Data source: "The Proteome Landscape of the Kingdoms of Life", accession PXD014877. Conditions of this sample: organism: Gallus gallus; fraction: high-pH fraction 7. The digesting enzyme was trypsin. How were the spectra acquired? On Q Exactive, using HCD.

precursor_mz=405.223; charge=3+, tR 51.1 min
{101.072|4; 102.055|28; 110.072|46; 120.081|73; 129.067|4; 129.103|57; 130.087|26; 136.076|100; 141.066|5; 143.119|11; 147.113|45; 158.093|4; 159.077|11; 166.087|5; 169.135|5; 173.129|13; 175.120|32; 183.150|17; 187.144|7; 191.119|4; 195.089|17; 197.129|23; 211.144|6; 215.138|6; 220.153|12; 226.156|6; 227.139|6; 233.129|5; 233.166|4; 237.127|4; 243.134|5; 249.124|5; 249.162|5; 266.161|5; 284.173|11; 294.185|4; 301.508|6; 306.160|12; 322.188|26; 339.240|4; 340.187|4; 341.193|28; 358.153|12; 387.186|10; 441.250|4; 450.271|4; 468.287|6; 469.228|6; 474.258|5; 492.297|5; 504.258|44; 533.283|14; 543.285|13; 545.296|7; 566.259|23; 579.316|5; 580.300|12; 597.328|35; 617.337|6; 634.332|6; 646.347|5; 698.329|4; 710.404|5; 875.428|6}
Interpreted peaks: y1 +K at 147.11 | y2 +H at 284.17 | y3 +G at 341.19 | y4 +Y at 504.26 | y5 +L at 617.34 | y7 +EE at 875.43 | y9^2 +PL at 543.29 | b2 +KP at 226.16 | b3 +L at 339.24 | b4 +E at 468.29 | b5 +E at 597.33 | b6 +L at 710.40 | y1-H2O at 129.10 | y1-NH3 at 130.09 | y2-H2O at 266.16 | b4-H2O at 450.27 | b5-H2O at 579.32 | b5-NH3 at 580.30 | int. PL-CO at 183.15 | int. GH at 195.09 | int. PL at 211.14 | int. LE-CO at 215.14 | int. LE at 243.13 | int. PLE at 340.19 | int. YGH at 358.15 | int. PLEE at 469.23 | imm E at 102.06 | imm H at 110.07 | imm Y at 136.08
Peptide: KPLEELYGHK
Confidence: near certain
Chemical formula: C56H88N14O16 | Monoisotopic mass: 1212.6503 Da | Matched intensity: 60% | Protein's organism: Gallus gallus